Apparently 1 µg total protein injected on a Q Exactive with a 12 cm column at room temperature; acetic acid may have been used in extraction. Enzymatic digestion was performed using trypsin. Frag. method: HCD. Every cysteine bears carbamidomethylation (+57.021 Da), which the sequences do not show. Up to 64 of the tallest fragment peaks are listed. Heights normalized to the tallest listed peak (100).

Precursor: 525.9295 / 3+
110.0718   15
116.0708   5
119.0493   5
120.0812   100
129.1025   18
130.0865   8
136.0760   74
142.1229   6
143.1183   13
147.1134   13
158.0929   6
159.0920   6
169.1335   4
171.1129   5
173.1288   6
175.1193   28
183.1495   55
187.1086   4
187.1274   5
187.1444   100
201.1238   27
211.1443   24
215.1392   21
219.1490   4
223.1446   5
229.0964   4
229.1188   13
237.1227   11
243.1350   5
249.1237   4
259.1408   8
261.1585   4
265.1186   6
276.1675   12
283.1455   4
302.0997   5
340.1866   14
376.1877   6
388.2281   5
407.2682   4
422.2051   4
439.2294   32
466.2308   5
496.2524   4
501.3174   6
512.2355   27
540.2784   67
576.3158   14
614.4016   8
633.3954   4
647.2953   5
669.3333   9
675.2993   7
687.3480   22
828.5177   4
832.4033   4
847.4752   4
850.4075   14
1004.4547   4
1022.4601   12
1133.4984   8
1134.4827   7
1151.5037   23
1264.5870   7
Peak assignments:
mz,ion
175.1193,y1 +R
276.1675,y2 +T
439.2294,y3 +Y
540.2784,y4 +T
687.3480,y5 +F
850.4075,y6 +Y
1022.4601,y8 +GD
1151.5037,y9 +E
1264.5870,y10 +I
215.1392,b2 +TI
158.0929,y1-NH3
259.1408,y2-NH3
422.2051,y3-NH3
669.3333,y5-H2O
832.4033,y6-H2O
1004.4547,y8-H2O
1133.4984,y9-H2O
1134.4827,y9-NH3
407.2682,b4-H2O
187.1444,a2
183.1495,internal IP-CO
211.1443,internal IP
237.1227,internal TY-CO
243.1350,internal IE
249.1237,internal FT
265.1186,internal TY
302.0997,internal EGD
340.1866,internal PIE
512.2355,internal PIEGD
675.2993,internal PIEGDY
120.0812,immonium F
136.0760,immonium Y
Match: TIPIEGDYFTYTR
Match probability: 0.99
Modifications: none
Chemical formula: C73H106N16O23
Precursor error: +3.2 ppm
Explained intensity: 75%
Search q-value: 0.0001
Precursor neutral mass: 1574.767 Da
Residues whose order the peaks leave open: T1-I2, G6-D7